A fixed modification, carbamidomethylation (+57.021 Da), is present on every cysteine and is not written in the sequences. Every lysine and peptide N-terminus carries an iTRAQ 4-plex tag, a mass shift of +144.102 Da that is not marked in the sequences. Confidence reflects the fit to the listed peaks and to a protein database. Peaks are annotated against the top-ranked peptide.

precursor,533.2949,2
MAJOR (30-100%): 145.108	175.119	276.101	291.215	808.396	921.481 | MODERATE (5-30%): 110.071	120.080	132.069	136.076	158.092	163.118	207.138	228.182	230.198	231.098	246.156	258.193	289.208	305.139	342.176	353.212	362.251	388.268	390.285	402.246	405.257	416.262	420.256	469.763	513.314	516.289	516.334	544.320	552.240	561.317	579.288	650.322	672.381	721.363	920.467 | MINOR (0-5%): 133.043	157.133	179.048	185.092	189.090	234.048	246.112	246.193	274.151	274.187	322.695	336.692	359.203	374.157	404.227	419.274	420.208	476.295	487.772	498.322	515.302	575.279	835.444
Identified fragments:
y1 175.119
y3 359.203
y5 579.288
y6 650.322
y7 721.363
y8 808.396
b1 258.193
b3 416.262
b5 544.320
y1-NH3 158.092
y3-NH3 342.176
a1 230.198
a3 388.268
Y immonium 136.076
whole tag 145.108
Rank 1: ISAAGYPSR, secure, 99%
Modifications: only the fixed ones
Chemical formula: C44[13C]3H76N13[15N]O14
Share of listed intensity explained: 33%
Bonds covered: 7 of 8
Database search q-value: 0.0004
Taxon: Mus musculus

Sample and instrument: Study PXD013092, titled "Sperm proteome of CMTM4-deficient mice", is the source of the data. The sample comes from Mus musculus. Experimental condition: material: sperm; itraq mix: Cmtm4 knockout and wild type. The proteins were cleaved with trypsin. Acquisition instrument: Q Exactive.